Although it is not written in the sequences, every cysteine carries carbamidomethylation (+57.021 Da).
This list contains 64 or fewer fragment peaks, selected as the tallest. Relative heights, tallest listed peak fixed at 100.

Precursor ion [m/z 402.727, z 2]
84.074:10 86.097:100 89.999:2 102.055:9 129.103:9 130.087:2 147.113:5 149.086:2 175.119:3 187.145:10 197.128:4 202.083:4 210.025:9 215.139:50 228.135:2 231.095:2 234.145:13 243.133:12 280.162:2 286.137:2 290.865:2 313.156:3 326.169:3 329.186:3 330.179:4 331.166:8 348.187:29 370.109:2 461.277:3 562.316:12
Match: LETINSK (0.99)
PTMs: none
Chemical formula: C34H61N9O13
Cleavages seen: 5 of 6
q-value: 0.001
Taxon: Streptococcus pneumoniae
Ion assignments: 86.097 imm(L/I), 102.055 imm(E), 129.103 y1-H2O+, 130.087 y1-NH3+, 147.113 y1+, 202.083 internal-NS, 215.139 a2+, 228.135 internal-IN, 231.095 internal-ET, 234.145 y2+, 243.133 b2+, 326.169 b3-H2O+, 330.179 y3-H2O+, 331.166 y3-NH3+, 348.187 y3+, 461.277 y4+, 562.316 y5+

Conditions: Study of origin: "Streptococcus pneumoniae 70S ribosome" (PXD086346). Derived from Streptococcus pneumoniae TIGR4. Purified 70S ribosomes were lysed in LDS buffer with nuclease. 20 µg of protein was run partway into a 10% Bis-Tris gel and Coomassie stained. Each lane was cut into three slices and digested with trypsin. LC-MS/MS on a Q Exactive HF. Conditions of this sample: strain: TIGR4; material: purified 70S ribosome; genotype: wild type; extract: in-gel trypsin digest, three gel slices. The proteins had been digested by trypsin. Spectra were acquired on Q Exactive HF.